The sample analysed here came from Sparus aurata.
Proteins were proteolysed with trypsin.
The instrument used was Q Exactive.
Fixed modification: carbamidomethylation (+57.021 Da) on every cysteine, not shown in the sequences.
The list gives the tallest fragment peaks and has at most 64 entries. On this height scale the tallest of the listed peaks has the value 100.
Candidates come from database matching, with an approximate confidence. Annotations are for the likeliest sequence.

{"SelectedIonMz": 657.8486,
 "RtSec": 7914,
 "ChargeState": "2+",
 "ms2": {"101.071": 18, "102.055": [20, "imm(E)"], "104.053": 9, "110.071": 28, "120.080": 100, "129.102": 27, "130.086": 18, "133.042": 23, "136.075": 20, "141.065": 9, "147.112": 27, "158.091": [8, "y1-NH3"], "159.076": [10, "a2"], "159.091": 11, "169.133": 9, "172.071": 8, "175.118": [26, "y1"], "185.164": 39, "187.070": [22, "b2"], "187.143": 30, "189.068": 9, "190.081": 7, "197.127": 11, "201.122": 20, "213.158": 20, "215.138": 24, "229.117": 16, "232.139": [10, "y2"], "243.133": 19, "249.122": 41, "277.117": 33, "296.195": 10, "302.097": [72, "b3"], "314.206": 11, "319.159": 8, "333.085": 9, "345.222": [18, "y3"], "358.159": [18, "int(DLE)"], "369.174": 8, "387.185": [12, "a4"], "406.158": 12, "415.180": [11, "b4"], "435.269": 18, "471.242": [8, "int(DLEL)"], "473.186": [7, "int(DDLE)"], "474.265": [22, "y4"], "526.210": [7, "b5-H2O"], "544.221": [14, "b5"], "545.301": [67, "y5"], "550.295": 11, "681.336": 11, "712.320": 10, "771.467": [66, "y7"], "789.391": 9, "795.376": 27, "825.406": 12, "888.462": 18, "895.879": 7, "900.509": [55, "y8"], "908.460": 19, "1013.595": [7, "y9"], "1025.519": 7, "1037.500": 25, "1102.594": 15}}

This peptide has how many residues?
The peptide is 12 residues long.

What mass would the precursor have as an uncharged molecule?
By the relation M = (m/z − 1.00728) × 2, M is 1313.683 Da.

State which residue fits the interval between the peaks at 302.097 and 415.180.
Observed 113.083, residue mass 113.084, matched to leucine or isoleucine (L/I).

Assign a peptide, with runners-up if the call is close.
ADDLELIAELGR, 99%
Likely also present: FEELNMDLFR, 2+, precursor 657.31. Ions: b2 277.117; b3 406.158; y3 435.269; y4 550.295; y5 681.336; y6 795.376; y7 908.460; y8 1037.500